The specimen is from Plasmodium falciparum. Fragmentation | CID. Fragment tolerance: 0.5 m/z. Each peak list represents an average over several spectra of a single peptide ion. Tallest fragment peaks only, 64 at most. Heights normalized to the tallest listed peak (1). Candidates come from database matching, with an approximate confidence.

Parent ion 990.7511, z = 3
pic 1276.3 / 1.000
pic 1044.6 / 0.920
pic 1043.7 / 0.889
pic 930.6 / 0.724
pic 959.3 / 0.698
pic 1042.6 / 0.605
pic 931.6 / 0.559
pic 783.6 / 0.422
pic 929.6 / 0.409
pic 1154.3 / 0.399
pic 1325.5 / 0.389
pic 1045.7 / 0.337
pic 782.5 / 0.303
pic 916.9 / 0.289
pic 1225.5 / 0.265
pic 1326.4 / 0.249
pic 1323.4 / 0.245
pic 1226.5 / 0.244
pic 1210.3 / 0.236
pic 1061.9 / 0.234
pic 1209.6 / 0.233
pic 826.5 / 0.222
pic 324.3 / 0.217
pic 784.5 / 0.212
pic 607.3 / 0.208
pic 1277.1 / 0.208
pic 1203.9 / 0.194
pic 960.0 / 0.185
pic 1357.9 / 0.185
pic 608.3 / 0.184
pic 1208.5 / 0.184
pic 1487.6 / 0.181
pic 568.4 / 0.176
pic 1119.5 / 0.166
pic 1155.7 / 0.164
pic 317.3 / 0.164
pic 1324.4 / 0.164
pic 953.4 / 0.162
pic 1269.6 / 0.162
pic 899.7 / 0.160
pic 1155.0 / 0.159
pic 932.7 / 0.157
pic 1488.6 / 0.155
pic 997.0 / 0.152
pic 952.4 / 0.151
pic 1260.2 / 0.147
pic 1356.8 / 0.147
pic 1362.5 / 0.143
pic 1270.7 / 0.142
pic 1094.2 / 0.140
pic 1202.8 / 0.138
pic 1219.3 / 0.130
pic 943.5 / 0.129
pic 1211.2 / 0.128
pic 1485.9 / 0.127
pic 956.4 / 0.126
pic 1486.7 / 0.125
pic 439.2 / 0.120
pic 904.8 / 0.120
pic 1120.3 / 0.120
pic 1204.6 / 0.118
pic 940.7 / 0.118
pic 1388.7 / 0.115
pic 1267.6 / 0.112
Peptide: YC[Carbamidomethyl]DESDDEDIY[Phospho]TDNIIFSQIHGLK
Confidence: uncertain, 40%
Alternative assignments: YC[Carbamidomethyl]DES[Phospho]DDEDIYTDNIIFSQIHGLK (outside chance, 25%); YC[Carbamidomethyl]DESDDEDIYT[Phospho]DNIIFSQIHGLK (outside chance, 20%)
Positional isomers that this scan does not fully resolve.
Fragment matches, assuming the first: 317.3 y3, 324.3 b2, 439.2 b3, 568.4 b4, 782.5 y7, 929.6 y8, 1042.6 y9, 1043.7 y17^2+, 1155.7 y10, 1269.6 y11, 1270.7 y11 13C, 1485.9 y13, 1486.7 y13 13C